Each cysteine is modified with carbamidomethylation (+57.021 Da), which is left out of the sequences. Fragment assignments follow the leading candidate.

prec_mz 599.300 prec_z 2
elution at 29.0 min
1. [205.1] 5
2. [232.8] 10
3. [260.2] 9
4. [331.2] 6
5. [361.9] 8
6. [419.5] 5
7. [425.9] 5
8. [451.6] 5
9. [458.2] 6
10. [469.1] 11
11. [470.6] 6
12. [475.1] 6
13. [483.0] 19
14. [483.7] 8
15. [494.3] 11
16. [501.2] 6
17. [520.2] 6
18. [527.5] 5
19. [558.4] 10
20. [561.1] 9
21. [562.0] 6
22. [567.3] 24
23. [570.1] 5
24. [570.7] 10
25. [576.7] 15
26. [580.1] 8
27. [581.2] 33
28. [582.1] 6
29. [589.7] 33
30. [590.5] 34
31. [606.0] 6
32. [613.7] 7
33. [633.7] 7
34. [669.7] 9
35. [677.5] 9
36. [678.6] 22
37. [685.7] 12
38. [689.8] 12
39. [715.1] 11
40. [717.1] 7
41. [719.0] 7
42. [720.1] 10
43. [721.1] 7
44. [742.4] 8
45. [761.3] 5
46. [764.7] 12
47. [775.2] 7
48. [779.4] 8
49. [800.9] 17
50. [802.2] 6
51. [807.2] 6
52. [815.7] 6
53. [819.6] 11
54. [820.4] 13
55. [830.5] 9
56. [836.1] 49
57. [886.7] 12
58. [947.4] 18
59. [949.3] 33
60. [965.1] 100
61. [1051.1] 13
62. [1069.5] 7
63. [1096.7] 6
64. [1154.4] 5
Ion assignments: [(836.1, "y8"), (965.1, "y9"), (483.0, "y9++"), (232.8, "b2"), (361.9, "b3"), (1051.1, "b10"), (720.1, "b7-H2O"), (590.5, "p-H2O++")]
Sequence: TMEGTAM[+15.9949]SLLK
Confidence: confident, 99%
Molecular formula: C49H88N12O18S2; Monoisotopic mass: 1196.5781 Da; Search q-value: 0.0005; Organism: Trichococcus patagoniensis

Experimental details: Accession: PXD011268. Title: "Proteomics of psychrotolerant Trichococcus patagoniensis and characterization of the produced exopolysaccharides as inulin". The analysed material came from Trichococcus patagoniensis. Proteolytic enzyme: trypsin. The fragmentation method was CID, and the measurements were made on LTQ Orbitrap. Fragment m/z values are accurate only to about 0.5.